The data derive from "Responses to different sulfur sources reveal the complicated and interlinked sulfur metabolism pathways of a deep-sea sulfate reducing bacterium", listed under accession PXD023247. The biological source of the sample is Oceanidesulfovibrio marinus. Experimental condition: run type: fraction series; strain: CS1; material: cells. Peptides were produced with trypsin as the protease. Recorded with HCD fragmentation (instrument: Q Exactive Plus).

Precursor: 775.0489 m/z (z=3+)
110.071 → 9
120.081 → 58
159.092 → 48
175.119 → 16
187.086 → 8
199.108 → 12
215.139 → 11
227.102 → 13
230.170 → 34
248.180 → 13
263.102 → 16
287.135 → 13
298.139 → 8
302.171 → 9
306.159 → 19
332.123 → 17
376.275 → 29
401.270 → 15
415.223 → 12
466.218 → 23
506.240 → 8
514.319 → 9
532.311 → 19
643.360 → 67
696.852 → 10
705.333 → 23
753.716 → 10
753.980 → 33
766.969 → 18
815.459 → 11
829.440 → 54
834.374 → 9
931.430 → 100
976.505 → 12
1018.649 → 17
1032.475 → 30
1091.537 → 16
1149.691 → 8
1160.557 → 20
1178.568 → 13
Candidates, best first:
* [TMT6plex]-VNAEWFDSLTPEAQAEMR | 0.99
PTMs: a TMT 6/10/11-plex tag on the N-terminus | Error: +4.1 ppm | Intensity explained: 72% | Bonds covered: 13 of 17 | Protein's organism: Oceanidesulfovibrio marinus | Precursor neutral mass: 2322.125 Da | Peptide ends: one end was not made by the enzyme
Fragment assignments:
110.071 → 9 [?]
120.081 → 58 [Imm-F]
159.092 → 48 [Imm-W]
175.119 → 16 [y1]
187.086 → 8 [?]
199.108 → 12 [internal-TP]
215.139 → 11 [internal-LT]
227.102 → 13 [internal-PE]
230.170 → 34 [intact tag]
248.180 → 13 [?]
263.102 → 16 [internal-FD]
287.135 → 13 [?]
298.139 → 8 [internal-PEA]
302.171 → 9 [internal-SLT]
306.159 → 19 [y2]
332.123 → 17 [?]
376.275 → 29 [?]
401.270 → 15 [?]
415.223 → 12 [?]
466.218 → 23 [y8(2+)]
506.240 → 8 [y4]
514.319 → 9 [b3]
532.311 → 19 [?]
643.360 → 67 [b4]
696.852 → 10 [?]
705.333 → 23 [y6]
753.716 → 10 [?]
753.980 → 33 [?]
766.969 → 18 [?]
815.459 → 11 [?]
829.440 → 54 [b5]
834.374 → 9 [y7]
931.430 → 100 [y8]
976.505 → 12 [b6]
1018.649 → 17 [?]
1032.475 → 30 [y9]
1091.537 → 16 [b7]
1149.691 → 8 [?]
1160.557 → 20 [b8-18]
1178.568 → 13 [b8]